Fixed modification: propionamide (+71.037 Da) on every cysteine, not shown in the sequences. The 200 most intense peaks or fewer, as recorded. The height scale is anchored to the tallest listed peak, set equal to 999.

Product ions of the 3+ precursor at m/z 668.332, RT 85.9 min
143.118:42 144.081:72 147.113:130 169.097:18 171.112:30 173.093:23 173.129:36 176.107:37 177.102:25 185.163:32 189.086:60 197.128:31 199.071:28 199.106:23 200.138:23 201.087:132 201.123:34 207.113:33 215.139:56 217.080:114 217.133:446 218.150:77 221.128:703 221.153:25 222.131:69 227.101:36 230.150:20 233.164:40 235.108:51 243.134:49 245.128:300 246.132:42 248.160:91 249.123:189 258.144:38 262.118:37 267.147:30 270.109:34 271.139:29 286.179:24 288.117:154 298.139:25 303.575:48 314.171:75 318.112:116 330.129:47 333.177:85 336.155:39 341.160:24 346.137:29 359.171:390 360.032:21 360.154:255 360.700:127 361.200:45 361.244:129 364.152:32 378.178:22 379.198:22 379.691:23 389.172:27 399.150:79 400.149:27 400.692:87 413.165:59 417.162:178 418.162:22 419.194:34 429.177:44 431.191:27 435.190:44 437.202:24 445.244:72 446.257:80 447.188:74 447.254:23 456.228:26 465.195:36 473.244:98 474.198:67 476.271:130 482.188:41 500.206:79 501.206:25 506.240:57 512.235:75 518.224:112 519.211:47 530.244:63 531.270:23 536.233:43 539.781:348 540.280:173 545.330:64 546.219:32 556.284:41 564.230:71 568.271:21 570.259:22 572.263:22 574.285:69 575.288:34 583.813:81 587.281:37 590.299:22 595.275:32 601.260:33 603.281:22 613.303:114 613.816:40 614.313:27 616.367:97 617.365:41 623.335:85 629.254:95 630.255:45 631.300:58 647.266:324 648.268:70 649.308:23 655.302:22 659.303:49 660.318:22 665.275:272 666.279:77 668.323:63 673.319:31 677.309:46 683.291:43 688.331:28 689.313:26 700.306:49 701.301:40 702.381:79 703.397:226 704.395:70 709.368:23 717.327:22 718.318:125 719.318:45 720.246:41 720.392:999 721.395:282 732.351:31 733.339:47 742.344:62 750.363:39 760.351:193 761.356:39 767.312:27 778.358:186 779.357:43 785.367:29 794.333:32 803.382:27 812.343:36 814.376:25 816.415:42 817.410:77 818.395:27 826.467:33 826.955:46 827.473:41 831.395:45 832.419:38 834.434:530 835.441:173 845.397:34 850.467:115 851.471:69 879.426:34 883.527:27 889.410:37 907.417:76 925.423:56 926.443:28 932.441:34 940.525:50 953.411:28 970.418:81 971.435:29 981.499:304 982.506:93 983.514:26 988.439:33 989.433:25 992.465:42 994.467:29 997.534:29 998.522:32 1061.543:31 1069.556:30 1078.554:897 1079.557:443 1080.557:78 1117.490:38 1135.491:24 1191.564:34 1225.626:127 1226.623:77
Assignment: TFSEAEIFPFNPFDLTK
Confidence: very high
Modified residues: none
Formula: C96H135N19O28
Calculated mass: 2001.9724 Da
Matched intensity: 68%
Backbone bonds with an ion: 15 of 16
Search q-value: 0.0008
Organism: Bos taurus
Precursor neutral mass: 2001.974 Da
Order not fixed by the main ion series: T1-F2
Peak annotations: 147.113 y1, 248.160 y2, 361.244 y3, 476.271 y4, 623.335 y5, 720.392 y6, 360.700 y6 2+, 834.434 y7, 981.499 y8, 1078.554 y9, 539.781 y9 2+, 1225.626 y10, 249.123 b2, 336.155 b3, 465.195 b4, 536.233 b5, 665.275 b6, 778.358 b7, 925.423 b8, 230.150 y2-H2O, 702.381 y6-H2O, 816.415 y7-H2O, 817.410 y7-NH3, 531.270 y9-NH3 2+, 447.188 b4-H2O, 518.224 b5-H2O, 647.266 b6-H2O, 760.351 b7-H2O, 907.417 b8-H2O, 221.128 a2, 437.202 a4, 750.363 a7, 173.093 EA-CO internal, 189.086 SE-CO internal, 197.128 LT-H2O internal, 199.071 SE-H2O internal, 201.087 EA internal, 207.113 FS-CO internal, 215.139 LT internal, 217.080 SE internal, 217.133 FP-CO internal, 235.108 FS internal, 243.134 EI internal, 245.128 FP internal, 262.118 FN internal, 270.109 SEA-H2O internal, 288.117 SEA internal, 314.171 AEI internal, 330.129 EAE internal, 346.137 FSE-H2O internal, 359.171 PFN internal, 360.154 PFD internal, 364.152 FSE internal, 417.162 SEAE internal, 435.190 FSEA internal, 474.198 NPFD internal, 506.240 FPFN internal, 574.285 PFDLT internal, 718.318 PFNPFD internal, 222.131 a2 M+1, 246.132 FP internal M+1, 361.200 y6 2+ M+1, 418.162 SEAE internal M+1, 540.280 y9 2+ M+1, 575.288 PFDLT internal M+1, 648.268 b6-H2O M+1, 666.279 b6 M+1, 719.318 PFNPFD internal M+1, 721.395 y6 M+1, 761.356 b7-H2O M+1, 779.357 b7 M+1, 835.441 y7 M+1, 982.506 y8 M+1, 983.514 y8 M+2, 1079.557 y9 M+1, 1080.557 y9 M+2, 1226.623 y10 M+1

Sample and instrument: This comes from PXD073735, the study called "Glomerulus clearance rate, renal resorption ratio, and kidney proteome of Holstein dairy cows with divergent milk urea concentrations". The analysed material came from Bos taurus. Experimental condition: strain: German Holstein; material: kidney cortex and medulla; medium: total mixed ration, 15% crude protein. Proteins were subjected to digestion with trypsin. Acquisition instrument: Q Exactive HF.